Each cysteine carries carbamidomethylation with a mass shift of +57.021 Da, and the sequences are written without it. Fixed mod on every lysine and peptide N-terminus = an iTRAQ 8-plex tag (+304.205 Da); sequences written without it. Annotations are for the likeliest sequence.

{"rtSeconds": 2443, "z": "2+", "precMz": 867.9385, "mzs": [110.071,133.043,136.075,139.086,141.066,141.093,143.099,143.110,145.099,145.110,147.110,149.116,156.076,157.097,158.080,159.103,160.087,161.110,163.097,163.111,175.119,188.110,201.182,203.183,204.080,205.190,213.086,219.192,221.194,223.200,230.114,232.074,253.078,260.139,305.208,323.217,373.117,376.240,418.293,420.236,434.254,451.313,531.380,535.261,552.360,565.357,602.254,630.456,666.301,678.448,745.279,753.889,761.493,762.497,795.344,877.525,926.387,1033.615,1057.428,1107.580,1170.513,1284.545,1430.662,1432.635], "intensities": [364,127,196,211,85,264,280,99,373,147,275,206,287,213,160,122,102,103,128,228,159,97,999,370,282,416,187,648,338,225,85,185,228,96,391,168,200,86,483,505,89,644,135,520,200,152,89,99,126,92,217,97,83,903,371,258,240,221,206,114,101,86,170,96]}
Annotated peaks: [(451.31, "y1"), (535.26, "b2"), (420.24, "b1"), (305.21, "cleaved tag"), (795.34, "b4"), (926.39, "b5"), (1057.43, "b6"), (565.36, "y2"), (666.30, "b3"), (1170.51, "b7"), (678.45, "y3"), (1284.55, "b8")]
Proposed peptides: {"DDMEMMLNK": "confident, 99%"}
Modifications: only the fixed ones | Monoisotopic mass: 1733.8612 Da | Backbone bonds with an ion: 8 of 8 | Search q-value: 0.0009 | Source protein: Uncharacterized protein (C7M84_011011, A0A423T2C8) | Residues: 73-81 | Taxon: Penaeus vannamei | Measured neutral mass: 1733.862 Da

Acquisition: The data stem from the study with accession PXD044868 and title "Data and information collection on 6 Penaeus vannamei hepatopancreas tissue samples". This sample is of Penaeus vannamei origin. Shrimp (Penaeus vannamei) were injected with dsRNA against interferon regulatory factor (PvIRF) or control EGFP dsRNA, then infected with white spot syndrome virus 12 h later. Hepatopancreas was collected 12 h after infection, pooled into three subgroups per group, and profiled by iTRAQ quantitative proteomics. Recorded for this sample: material: hepatopancreas; treatment: white spot syndrome virus infection; time: 12 h post infection. Cleavage enzyme: trypsin. Source instrument: Q Exactive HF.